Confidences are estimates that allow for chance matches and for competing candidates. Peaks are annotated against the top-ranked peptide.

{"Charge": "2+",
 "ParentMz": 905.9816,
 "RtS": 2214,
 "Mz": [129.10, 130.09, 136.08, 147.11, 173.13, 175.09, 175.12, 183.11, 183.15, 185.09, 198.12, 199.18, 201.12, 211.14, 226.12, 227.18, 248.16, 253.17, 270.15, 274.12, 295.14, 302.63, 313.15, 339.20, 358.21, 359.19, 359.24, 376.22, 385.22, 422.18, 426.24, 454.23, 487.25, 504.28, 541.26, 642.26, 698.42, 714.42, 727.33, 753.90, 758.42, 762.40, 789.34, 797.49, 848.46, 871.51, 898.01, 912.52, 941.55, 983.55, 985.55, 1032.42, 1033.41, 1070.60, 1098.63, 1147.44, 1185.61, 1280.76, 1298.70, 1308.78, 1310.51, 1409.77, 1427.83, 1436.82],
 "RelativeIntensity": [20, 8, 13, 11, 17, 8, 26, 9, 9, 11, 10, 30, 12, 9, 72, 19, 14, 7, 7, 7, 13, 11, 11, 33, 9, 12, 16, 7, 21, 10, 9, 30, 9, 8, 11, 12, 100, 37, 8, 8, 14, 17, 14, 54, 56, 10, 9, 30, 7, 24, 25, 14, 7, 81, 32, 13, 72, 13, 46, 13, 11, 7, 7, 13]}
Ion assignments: 175.12 [y1], 359.24 [y3], 698.42 [y6], 797.49 [y7], 912.52 [y8], 983.55 [y9], 1185.61 [y11], 1298.70 [y12], 762.40 [y14^2+], 201.12 [b2], 753.90 [y14-NH3^2+], 183.11 [b2-H2O], 270.15 [b3-H2O], 173.13 [a2], 183.15 [int. PI-CO], 185.09 [int. SP], 198.12 [int. PQ-CO], 211.14 [int. PI], 226.12 [int. PQ], 295.14 [int. SPQ-H2O], 313.15 [int. SPQ], 339.20 [int. PQL], 426.24 [int. SPQL], 454.23 [int. PQLD], 541.26 [int. PQLDS]
Likeliest peptide: LSSPQLDSADVPIEALR (almost certain, 99%)
Mods: none; Molecular formula: C78H131N21O28; Calculated monoisotopic mass: 1809.9472 Da; Bonds covered: 10 of 16; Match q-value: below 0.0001; Protein: PPPDE peptidase domain containing protein 2 (EmuJ_000438500, A0A068Y4E1); Organism: Echinococcus multilocularis
Probable co-eluting peptide: LRDPLYINLPLQQTK, 2+, precursor 906.52. Ions: 147.11 [y1], 248.16 [y2], 376.22 [y3], 385.22 [b3], 504.28 [y4], 714.42 [y6], 758.42 [b6], 871.51 [b7], 985.55 [b8], 1098.63 [b9], 1427.83 [y12], 1436.82 [b12]

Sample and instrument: The biological material was derived from Echinococcus multilocularis. The sample: material: metacestode vesicle tissue; method: nanoLC C18, Q Exactive, data-dependent label-free. Cleaved with trypsin. The fragments were produced by HCD.